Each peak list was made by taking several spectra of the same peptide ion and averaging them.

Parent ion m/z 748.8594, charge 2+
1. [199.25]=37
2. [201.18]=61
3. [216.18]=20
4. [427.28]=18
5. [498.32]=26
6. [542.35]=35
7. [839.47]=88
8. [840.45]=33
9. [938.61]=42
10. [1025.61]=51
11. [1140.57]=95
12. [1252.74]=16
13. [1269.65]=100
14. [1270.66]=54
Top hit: NLEDSVEEAYLSK
Confidence: 90%
Mods: none | Cleavages seen: 5 of 12 | Order not shown by the fragments: N1-L2, E7-K13
Interpreted peaks:
1. [199.25]=37 [?]
2. [201.18]=61 [?]
3. [216.18]=20 [y2-H2O]
4. [427.28]=18 [?]
5. [498.32]=26 [?]
6. [542.35]=35 [b5-NH3]
7. [839.47]=88 [y7]
8. [840.45]=33 [y7 isotope]
9. [938.61]=42 [y8]
10. [1025.61]=51 [y9]
11. [1140.57]=95 [y10]
12. [1252.74]=16 [y11-NH3]
13. [1269.65]=100 [y11]
14. [1270.66]=54 [y11 isotope]

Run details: The sample was prepared from Zea mays. Acquired with HCD fragmentation. The fragment scans are low resolution (about ±0.5 m/z).